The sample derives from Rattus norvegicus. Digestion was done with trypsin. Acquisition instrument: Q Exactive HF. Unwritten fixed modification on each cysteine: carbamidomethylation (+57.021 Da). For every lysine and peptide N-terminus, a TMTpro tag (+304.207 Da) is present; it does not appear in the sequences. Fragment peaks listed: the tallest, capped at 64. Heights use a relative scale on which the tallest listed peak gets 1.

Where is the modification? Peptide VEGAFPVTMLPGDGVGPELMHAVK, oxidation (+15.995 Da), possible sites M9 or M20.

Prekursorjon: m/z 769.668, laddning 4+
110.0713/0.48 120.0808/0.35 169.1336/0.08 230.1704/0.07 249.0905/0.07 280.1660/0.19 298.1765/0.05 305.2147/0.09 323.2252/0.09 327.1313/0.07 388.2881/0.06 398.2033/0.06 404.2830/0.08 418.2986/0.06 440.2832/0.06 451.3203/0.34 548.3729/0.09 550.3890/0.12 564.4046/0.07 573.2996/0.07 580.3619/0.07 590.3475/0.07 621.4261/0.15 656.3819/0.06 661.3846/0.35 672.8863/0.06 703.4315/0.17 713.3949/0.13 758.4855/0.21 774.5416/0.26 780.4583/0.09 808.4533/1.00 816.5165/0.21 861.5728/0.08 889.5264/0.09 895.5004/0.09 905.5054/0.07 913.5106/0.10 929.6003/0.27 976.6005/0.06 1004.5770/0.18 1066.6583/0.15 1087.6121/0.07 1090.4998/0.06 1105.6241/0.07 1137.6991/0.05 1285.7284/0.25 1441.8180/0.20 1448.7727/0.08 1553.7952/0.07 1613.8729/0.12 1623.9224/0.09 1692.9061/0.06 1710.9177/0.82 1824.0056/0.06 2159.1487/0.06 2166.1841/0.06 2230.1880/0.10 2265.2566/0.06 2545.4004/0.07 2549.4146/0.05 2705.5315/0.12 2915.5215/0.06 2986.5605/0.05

The ion evidence from y_9 at 1285.7284, y_11 at 1441.8180 and y_14 at 1710.9177 matches a modified M9 and not a modification on M20. Modification site M9, peptide VEGAFPVTM[Oxidation]LPGDGVGPELMHAVK.

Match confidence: near certain
Assigned peaks: 451.3203 y_1, 550.3890 y_2, 621.4261 y_3, 758.4855 y_4, 889.5264 y_5, 1285.7284 y_9, 1441.8180 y_11, 1613.8729 y_13, 1710.9177 y_14, 1824.0056 y_15, 404.2830 b_1, 590.3475 b_3, 661.3846 b_4, 808.4533 b_5, 905.5054 b_6, 1004.5770 b_7, 1105.6241 b_8, 1692.9061 y_14-H2O, 1087.6121 b_8-H2O, 780.4583 a_5, 249.0905 TM[Oxidation] internal, 280.1660 PVT-H2O internal, 298.1765 PVT internal, 327.1313 PGDG internal, 110.0713 H immonium, 120.0808 F immonium, 305.2147 cleaved tag